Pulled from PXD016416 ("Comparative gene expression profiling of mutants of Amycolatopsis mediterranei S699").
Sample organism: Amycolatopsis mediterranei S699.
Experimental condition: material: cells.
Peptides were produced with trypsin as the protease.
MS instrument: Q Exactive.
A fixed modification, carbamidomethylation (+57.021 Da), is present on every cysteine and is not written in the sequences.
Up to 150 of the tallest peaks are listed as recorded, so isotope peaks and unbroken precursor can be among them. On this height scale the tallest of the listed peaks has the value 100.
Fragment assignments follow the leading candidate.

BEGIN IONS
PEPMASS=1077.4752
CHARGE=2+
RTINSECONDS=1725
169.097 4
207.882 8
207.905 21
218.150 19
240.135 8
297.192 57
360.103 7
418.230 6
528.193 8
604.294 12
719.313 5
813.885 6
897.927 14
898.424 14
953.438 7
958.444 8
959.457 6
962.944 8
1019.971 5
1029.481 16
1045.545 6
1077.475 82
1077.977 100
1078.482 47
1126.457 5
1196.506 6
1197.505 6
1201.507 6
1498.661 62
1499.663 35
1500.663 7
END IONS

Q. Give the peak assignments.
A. y(2)+ at 218.150, y(4)+ at 418.230, y(6)+ at 604.294, y(7)+ at 719.313, y(10)+ at 958.444, y(11)+ at 1029.481, y(16)+ at 1498.661, y(17)++ at 813.885, y(19)++ at 897.927, y(21)++ at 1019.971, b(3)+ at 360.103, b(5)+ at 528.193, b(12)+ at 1196.506, precursor++ at 1077.475, int. PA at 169.097, int. APA at 240.135, int. PAK at 297.192, y(19)++ isotope at 898.424, precursor++ isotope at 1077.977, precursor++ 2nd isotope at 1078.482, b(12)+ isotope at 1197.505, y(16)+ isotope at 1499.663, y(16)+ 2nd isotope at 1500.663

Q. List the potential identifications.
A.
1) DDEPAKPAEGDAPAADADAEKA [99%]

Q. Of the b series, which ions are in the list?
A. b3, b5 and b12.